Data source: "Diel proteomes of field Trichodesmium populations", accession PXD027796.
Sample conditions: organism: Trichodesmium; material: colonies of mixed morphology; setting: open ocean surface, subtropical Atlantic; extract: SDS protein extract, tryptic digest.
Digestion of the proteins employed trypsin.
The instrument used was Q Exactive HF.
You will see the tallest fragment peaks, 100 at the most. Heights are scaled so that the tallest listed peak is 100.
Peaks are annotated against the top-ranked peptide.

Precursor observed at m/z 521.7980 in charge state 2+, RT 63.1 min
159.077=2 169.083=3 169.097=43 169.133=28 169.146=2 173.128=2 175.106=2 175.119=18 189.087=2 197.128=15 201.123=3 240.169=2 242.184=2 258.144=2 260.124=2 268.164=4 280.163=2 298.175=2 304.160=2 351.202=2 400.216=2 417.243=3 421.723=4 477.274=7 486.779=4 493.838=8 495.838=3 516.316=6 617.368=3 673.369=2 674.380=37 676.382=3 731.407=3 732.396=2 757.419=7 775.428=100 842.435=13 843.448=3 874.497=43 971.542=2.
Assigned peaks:
  775.428 y7
  169.097 b2
  874.497 y8
  674.380 y6
  169.133 int(PV-CO)
  175.119 y1
  197.128 int(PV)
  477.274 y9-H2O^2+
  757.419 y7-H2O
  516.316 y4
  268.164 b3
  417.243 y3
  201.123 int(VT)
  351.202 b4-H2O
  971.542 y9
  298.175 int(PVT)
  304.160 y2
  400.216 y3-NH3
  258.144 int(VTG)
  260.124 int(TGT)
  173.128 int(VT-CO)
  280.163 int(PVT-H2O)
  240.169 a3
  159.077 int(TG)
Possible identities:
- APVTGTVIER: 0.99
Mods: none | Elemental formula: C45H79N13O15 | Error: -0.4 ppm | Share of listed intensity explained: 85% | Bonds covered: 8 of 9 | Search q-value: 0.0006 | Observed mass: 1041.581 Da | Stretches of unproven order: G5-T6